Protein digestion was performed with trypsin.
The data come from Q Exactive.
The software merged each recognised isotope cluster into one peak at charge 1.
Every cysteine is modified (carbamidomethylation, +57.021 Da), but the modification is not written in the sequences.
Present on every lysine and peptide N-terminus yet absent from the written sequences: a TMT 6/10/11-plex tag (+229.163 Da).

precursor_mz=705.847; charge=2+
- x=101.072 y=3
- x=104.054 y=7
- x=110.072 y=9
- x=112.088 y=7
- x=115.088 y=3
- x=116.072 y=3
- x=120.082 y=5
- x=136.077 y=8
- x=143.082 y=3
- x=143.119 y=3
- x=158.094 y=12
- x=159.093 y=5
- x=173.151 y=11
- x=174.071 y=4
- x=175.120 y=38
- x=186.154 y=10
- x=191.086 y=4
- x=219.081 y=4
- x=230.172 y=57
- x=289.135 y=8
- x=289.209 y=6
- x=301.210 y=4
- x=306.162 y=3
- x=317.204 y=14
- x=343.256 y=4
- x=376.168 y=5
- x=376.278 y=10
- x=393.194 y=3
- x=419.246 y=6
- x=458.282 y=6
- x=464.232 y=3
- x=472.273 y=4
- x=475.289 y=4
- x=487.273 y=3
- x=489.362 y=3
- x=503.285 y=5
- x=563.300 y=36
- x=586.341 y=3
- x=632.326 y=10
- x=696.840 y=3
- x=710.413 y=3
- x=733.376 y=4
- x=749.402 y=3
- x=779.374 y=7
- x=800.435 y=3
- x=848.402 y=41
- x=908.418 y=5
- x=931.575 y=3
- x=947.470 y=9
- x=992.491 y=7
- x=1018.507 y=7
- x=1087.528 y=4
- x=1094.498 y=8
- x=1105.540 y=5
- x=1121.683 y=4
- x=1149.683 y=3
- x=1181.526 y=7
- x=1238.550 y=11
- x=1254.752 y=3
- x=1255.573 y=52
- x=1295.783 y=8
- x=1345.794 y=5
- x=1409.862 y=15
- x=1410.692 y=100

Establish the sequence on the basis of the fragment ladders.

The neutral mass of the precursor (m/z 705.847, 2+) is 1409.679 Da.

The y-ion series, read from the C-terminus, with a start of 19.018 (water plus a proton):
y1 175.120: +156.102 = R
y2 306.162: +131.042 = M
y3 393.194: +87.032 = S
y4 464.232: +71.038 = A
y5 563.300: +99.068 = V
y7 779.374: +216.074 = a mass that would fit D + T, or E + S
y8 908.418: +129.044 = E
y9 1094.498: +186.080 = W
Intact peptide (MH+) less the final y ion: 316.19 = S with the terminal +229.16

b series, N-terminal end first, starting from the mass of a proton (1.007):
b1 317.204: +316.197 = S with the terminal +229.16
b2 503.285: +186.081 = W
b3 632.326: +129.041 = E
b4 733.376: +101.050 = T
b5 848.402: +115.026 = D
b6 947.470: +99.068 = V
b7 1018.507: +71.037 = A
b8 1105.540: +87.033 = S
From the last b ion up to MH+ less water: 287.14 = a mass that would fit M + R, or T + W

SWETDVASMR matches; calculated mass 1409.681 Da.

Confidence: secure, 99%
Peak assignments: 104.054 immonium M; 112.088 immonium R-17; 158.094 y1-17; 159.093 immonium W; 175.120 y1; 230.172 tag ion; 289.135 y2-17; 289.209 a1; 306.162 y2; 317.204 b1; 376.168 y3-17; 393.194 y3; 464.232 y4; 475.289 a2; 503.285 b2; 563.300 y5; 632.326 b3; 696.840 parent-18(2+); 733.376 b4; 779.374 y7; 848.402 b5; 908.418 y8; 947.470 b6; 1018.507 b7; 1087.528 b8-18; 1094.498 y9; 1105.540 b8; 1410.692 parent